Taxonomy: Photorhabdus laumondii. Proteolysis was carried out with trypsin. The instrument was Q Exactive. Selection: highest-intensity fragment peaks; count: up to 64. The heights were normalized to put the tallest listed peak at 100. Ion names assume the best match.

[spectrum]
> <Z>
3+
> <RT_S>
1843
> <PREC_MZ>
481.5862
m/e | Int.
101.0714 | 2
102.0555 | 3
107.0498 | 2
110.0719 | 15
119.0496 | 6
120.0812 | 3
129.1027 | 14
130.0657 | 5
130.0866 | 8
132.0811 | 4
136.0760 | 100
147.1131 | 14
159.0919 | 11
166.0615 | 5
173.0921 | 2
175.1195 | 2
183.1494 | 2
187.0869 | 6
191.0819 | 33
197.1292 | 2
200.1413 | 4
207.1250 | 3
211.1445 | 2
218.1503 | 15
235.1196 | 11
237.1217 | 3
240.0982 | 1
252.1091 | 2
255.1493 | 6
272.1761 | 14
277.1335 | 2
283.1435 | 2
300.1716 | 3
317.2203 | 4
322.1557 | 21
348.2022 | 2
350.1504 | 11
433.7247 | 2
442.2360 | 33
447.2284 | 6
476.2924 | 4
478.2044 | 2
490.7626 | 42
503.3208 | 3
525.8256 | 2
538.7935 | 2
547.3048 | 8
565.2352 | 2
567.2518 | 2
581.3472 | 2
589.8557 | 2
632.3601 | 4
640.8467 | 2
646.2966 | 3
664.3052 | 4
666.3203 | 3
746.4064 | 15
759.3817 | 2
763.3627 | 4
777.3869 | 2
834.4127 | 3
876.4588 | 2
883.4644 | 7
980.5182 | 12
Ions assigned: y1 +K (147.1131); y2 +A (218.1503); y3 +V (317.2203); y5 +SV (503.3208); y6 +E (632.3601); y7 +N (746.4064); y8 +H (883.4644); y8²⁺ (442.2360); y9 +P (980.5182); y9²⁺ (490.7626); y10²⁺ +L (547.3048); b2 +YW (350.1504); y1-H2O (129.1027); y1-NH3 (130.0866); y2-H2O (200.1413); y8-NH3²⁺ (433.7247); y10-NH3²⁺ (538.7935); a2 (322.1557); int(LP-CO) (183.1494); int(PH-CO) (207.1250); int(LP) (211.1445); int(PH) (235.1196); int(HN) (252.1091); int(WL-CO) (272.1761); int(WL) (300.1716); int(LPH) (348.2022); int(PHNE) (478.2044); int(PHNES) (565.2352); int(PHNESV) (664.3052); Imm-E (102.0555); Imm-H (110.0719); Imm-Y (136.0760); Imm-W (159.0919)
Peptide: YWLPHNESVVAK (prob. 99%)
Mods: none
Elemental formula: C68H99N17O18
Calculated mass: 1441.7354 Da
Share of listed intensity explained: 76%
Protein's organism: Photorhabdus laumondii
Neutral mass: 1441.737 Da
Order not fixed by the main ion series: Y1-W2, S8-V9